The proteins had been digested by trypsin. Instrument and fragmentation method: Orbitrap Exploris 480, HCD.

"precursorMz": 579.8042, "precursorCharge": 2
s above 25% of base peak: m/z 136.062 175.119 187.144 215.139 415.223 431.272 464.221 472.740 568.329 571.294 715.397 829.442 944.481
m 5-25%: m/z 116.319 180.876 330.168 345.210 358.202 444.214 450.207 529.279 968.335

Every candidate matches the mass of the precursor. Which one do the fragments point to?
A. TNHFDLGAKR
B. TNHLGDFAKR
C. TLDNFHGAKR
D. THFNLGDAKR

The answer is C.

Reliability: near certain, 99%
Marked peaks:
* 175.119 = y1
* 187.144 = a2
* 215.139 = b2
* 330.168 = b3
* 358.202 = y6²⁺
* 415.223 = y7²⁺
* 431.272 = y4
* 444.214 = b4
* 464.221 = y8-NH3²⁺
* 472.740 = y8²⁺
* 529.279 = y9²⁺
* 568.329 = y5
* 571.294 = precursor-NH3²⁺
* 715.397 = y6
* 829.442 = y7
* 944.481 = y8